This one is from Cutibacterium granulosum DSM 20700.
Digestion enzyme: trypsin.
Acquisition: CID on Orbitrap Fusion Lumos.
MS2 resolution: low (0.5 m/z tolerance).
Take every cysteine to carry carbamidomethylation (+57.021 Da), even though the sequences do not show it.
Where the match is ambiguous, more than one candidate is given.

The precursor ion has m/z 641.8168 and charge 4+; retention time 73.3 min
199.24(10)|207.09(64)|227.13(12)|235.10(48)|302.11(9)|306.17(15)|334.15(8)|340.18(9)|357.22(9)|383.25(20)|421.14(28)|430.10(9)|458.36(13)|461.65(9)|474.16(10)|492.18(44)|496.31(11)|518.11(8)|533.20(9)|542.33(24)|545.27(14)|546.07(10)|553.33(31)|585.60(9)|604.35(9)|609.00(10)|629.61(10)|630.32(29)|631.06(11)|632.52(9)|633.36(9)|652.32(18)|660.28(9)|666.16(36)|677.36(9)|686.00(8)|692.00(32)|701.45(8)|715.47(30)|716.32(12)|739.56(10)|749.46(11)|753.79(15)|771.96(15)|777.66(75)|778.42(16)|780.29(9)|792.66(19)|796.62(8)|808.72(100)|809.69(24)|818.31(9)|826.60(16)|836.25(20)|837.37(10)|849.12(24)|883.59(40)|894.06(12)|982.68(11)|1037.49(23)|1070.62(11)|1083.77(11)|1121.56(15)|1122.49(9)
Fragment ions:
545.27,y9^2+
630.32,y11^2+ +GI
666.16,y12^2+ +A
808.72,y15^2+ +GDL
1037.49,y20^2+
692.00,y20^3+
777.66,y23^3+ +ADA
235.10,b2 +SF
306.17,b3 +A
421.14,b4 +D
492.18,b5 +A
836.25,b9
474.16,b5-H2O
818.31,b9-H2O
207.09,a2
837.37,b9 iso1
Best match: SFADAN[Deamidated]GDGIGDLAGIVDHVDHLVR
Match confidence: 0.35
Measured neutral mass: 2563.238 Da